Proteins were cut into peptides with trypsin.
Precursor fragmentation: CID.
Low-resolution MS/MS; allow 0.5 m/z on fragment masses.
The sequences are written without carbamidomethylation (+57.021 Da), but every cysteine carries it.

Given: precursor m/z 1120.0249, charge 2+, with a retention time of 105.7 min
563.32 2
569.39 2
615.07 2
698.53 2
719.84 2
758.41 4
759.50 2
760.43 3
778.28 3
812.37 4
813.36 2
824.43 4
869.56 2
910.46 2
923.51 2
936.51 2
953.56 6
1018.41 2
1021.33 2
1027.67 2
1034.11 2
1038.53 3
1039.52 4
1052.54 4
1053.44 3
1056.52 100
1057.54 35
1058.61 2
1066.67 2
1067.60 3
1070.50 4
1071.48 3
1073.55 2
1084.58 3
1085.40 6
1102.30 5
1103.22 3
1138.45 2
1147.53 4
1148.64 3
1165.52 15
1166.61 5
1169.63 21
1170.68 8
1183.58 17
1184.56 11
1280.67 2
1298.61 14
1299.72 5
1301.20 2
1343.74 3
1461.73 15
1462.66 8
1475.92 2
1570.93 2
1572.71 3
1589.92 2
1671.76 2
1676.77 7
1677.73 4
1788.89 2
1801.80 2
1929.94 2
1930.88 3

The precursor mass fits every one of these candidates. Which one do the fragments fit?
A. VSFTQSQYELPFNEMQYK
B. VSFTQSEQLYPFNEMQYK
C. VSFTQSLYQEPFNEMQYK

A, VSFTQSQYELPFNEMQYK. Matched b and y ion counts: 17 for A, 13 for B and 13 for C.

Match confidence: 0.99
Ions assigned: b5 (563.32), y4 (569.39), b7-H2O (760.43), b7 (778.28), y6 (812.37), y6 M+1 (813.36), b8-H2O (923.51), y15++ (953.56), y8-H2O (1038.53), y8-NH3 (1039.52), b9-H2O (1052.54), y8 (1056.52), y8 M+1 (1057.54), b9 (1070.50), b9 M+1 (1071.48), b10-H2O (1165.52), y9 (1169.63), y9 M+1 (1170.68), b10 (1183.58), b10 M+1 (1184.56), y10 (1298.61), y10 M+1 (1299.72), y11 (1461.73), y11 M+1 (1462.66), y12-NH3 (1572.71), y13 (1676.77), y13 M+1 (1677.73), b15 (1801.80), b16 (1929.94), b16 M+1 (1930.88)